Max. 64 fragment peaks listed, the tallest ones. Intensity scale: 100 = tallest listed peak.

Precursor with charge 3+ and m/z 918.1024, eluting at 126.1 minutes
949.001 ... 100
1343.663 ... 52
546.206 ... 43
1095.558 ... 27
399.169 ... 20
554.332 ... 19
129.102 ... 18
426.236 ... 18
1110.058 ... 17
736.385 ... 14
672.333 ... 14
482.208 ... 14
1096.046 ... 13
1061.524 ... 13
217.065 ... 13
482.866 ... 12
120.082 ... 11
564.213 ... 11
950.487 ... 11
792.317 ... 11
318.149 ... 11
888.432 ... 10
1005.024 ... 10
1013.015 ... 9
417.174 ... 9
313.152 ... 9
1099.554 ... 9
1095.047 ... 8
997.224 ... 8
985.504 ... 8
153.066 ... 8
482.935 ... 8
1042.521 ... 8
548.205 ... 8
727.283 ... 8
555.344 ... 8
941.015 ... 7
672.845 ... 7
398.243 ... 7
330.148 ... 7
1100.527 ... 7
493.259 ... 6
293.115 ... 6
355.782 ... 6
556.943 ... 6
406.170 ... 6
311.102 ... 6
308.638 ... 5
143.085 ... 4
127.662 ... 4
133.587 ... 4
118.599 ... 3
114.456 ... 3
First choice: [Gln->pyro-Glu]-QAFSM[Oxidation]YEPGSALKPFGGPPGDELTTR
Assignment confidence: 0.90
Mods: cyclisation to pyroglutamate on the N-terminus and oxidation on M5
Precursor error: +0.1 ppm
Bond coverage: 11 of 25
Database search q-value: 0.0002
Protein match: ARF GTPase-activating protein GIT1 (GIT1, Q9Y2X7)
Position in protein: 505-530
Precursor neutral mass: 2751.285 Da
Marked peaks: immonium F (120.082); int(YE) (293.115); int(PGSA) (313.152); b3 (330.148); b4-H2O (399.169); b4 (417.174); int(PGSAL) (426.236); y9++ (493.259); b5-H2O (546.206); int(PGSALK) (554.332); b5 (564.213); y13++ (672.333); b6 (727.283); y14++ (736.385); y8 (888.432); y19++ (949.001); y9 (985.504); y20-NH3++ (1005.024); y10 (1042.521); y21++ (1095.047); y11 (1099.554); y13 (1343.663)

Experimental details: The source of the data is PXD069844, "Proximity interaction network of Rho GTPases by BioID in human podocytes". Species sampled: Homo sapiens. Sample conditions: material: immortalized podocytes, streptavidin pulldown; treatment: BioID bait Rac1; genotype: nucleotide-free mutant. The protease here was trypsin. The peptides were measured on Orbitrap Fusion.